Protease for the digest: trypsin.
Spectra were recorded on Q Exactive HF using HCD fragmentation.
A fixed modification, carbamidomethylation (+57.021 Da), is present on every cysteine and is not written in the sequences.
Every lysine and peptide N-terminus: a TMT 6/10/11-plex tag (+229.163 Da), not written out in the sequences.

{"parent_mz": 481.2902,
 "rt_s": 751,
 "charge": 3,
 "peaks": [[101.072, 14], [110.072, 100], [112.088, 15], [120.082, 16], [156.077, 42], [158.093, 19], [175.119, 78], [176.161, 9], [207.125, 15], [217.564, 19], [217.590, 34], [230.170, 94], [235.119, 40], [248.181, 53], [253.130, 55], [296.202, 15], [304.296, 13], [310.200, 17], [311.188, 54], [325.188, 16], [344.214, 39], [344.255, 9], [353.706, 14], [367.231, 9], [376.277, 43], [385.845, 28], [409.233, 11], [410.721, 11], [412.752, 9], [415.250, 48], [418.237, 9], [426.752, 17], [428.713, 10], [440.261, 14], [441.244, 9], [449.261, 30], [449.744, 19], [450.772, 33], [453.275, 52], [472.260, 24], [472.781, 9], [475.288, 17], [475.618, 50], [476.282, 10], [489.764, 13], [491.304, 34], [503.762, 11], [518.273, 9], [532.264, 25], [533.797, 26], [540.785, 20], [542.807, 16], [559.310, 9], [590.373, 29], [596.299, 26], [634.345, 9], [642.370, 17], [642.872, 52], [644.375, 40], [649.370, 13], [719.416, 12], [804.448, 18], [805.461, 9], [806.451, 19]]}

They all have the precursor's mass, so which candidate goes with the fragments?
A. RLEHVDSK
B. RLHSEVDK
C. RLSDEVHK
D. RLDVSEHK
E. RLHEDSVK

Select B (RLHSEVDK). Matched b and y fragment ions: 3 for A, 9 for B, 3 for C, 4 for D and 4 for E.

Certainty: 0.99
What each peak is: {"110.072": "imm. H", "112.088": "imm. R-NH3", "230.170": "cleaved tag", "310.200": "b3-NH3^2", "376.277": "y1", "418.237": "b5-NH3^2", "426.752": "b5^2", "472.260": "y6^2", "475.288": "p-H2O^3", "475.618": "p-NH3^3", "476.282": "b6^2", "491.304": "y2", "533.797": "b7^2", "590.373": "y3", "719.416": "y4", "806.451": "y5"}